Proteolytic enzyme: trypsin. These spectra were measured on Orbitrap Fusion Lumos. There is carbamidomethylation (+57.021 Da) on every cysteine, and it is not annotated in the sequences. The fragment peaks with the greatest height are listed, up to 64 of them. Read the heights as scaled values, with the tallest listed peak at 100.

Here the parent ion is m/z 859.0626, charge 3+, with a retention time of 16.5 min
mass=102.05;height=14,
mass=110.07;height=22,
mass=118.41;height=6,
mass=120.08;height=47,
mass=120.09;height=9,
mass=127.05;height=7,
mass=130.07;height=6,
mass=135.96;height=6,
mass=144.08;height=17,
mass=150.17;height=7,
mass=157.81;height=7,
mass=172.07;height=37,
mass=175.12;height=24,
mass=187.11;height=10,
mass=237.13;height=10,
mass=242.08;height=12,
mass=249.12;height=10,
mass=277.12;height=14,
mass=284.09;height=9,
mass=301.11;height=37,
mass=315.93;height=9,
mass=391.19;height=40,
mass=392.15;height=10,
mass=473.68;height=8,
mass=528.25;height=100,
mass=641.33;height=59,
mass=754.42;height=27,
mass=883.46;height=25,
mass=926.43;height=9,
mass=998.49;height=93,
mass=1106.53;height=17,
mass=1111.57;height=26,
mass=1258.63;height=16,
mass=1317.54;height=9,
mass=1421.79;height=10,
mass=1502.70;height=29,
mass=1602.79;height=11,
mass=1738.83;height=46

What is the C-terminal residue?
That is arginine (R).

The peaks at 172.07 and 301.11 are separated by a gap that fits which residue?
The observed gap, 129.04, agrees with the residue mass of glutamate (E), 129.04.

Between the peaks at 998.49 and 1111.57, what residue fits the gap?
The gap comes to 113.08. The residue that fits is leucine or isoleucine (L/I), residue mass 113.08.

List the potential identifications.
NGEFELM[Oxidation]HVDEFIDELLHSER
Reliability: 99%

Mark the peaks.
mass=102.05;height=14 [E immonium],
mass=110.07;height=22 [H immonium],
mass=118.41;height=6 [unknown],
mass=120.08;height=47 [F immonium],
mass=120.09;height=9 [unknown],
mass=127.05;height=7 [unknown],
mass=130.07;height=6 [unknown],
mass=135.96;height=6 [unknown],
mass=144.08;height=17 [a2],
mass=150.17;height=7 [unknown],
mass=157.81;height=7 [unknown],
mass=172.07;height=37 [b2],
mass=175.12;height=24 [y1],
mass=187.11;height=10 [unknown],
mass=237.13;height=10 [HV internal],
mass=242.08;height=12 [unknown],
mass=249.12;height=10 [EF-CO internal],
mass=277.12;height=14 [EF internal],
mass=284.09;height=9 [b3-NH3],
mass=301.11;height=37 [b3],
mass=315.93;height=9 [unknown],
mass=391.19;height=40 [y3],
mass=392.15;height=10 [unknown],
mass=473.68;height=8 [unknown],
mass=528.25;height=100 [y4],
mass=641.33;height=59 [y5],
mass=754.42;height=27 [y6],
mass=883.46;height=25 [y7],
mass=926.43;height=9 [unknown],
mass=998.49;height=93 [y8],
mass=1106.53;height=17 [unknown],
mass=1111.57;height=26 [y9],
mass=1258.63;height=16 [y10],
mass=1317.54;height=9 [b11],
mass=1421.79;height=10 [unknown],
mass=1502.70;height=29 [y12],
mass=1602.79;height=11 [unknown],
mass=1738.83;height=46 [y14]

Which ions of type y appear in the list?
y1, y3, y4, y5, y6, y7, y8, y9, y10, y12 and y14.

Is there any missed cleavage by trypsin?
None were missed.

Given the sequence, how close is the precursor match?
That is an error of -1.4 ppm, since the calculated m/z is 859.0638.

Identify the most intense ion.
That peak, m/z 528.25, is y4: the last 4 residues (HSER), charge 1+.